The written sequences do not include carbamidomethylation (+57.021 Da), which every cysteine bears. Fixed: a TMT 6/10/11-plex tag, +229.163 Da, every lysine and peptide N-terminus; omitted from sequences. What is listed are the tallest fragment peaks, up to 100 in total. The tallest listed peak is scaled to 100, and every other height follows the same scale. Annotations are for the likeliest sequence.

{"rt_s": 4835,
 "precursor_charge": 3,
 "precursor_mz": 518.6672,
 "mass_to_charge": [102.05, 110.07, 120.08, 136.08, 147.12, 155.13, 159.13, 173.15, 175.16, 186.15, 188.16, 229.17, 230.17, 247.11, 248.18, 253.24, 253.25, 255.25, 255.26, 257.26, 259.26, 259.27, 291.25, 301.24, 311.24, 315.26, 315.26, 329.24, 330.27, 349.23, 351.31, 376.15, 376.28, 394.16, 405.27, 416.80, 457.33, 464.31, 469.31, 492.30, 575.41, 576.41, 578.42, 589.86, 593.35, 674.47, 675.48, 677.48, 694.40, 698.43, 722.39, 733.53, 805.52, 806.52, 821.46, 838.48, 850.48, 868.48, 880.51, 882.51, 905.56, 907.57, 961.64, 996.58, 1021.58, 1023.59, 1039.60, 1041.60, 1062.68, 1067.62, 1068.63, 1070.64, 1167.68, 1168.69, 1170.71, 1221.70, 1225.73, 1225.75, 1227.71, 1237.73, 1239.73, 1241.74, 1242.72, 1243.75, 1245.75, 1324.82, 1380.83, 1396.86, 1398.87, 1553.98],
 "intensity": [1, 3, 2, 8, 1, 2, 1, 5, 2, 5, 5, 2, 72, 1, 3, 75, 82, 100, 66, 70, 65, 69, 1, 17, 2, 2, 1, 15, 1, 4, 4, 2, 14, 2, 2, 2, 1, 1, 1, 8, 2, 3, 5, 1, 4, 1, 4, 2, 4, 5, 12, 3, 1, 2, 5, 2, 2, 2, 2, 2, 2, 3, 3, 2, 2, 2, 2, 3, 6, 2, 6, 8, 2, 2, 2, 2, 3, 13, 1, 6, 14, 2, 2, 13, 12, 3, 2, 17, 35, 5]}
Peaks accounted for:
- 376.28: y1 +K
- 733.53: y2 +K
- 416.80: y3^2 +V
- 961.64: y4 +E
- 1225.75: y6 +YT
- 329.24: b1 +V
- 492.30: b2 +Y
- 593.35: b3 +T
- 722.39: b4 +E
- 821.46: b5 +V
- 589.86: b6^2 +K
- 301.24: a1
- 464.31: a2
- 694.40: a4
- 1553.98: p
- 102.05: immonium E
- 136.08: immonium Y
- 230.17: intact tag
Best candidate: VYTEVKK 90%
Modifications: only the fixed ones
Formula: C64[13C]12H127N12[15N]3O18
Theoretical neutral mass: 1552.9797 Da
Precursor error: +0.0 ppm
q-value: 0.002
Stretches of unproven order: none

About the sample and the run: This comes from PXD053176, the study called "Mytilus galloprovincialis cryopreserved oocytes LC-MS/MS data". Sample organism: Mytilus galloprovincialis. Conditions of this sample: material: oocytes; multiplexed conditions: seawater control, DMSO 1.5 M, ethylene glycol 1.5 M, each cryoprotectant with flash freezing or monitored slow freezing; fraction: 5. Digestion of the proteins employed trypsin. Instrument used: LTQ Orbitrap Elite.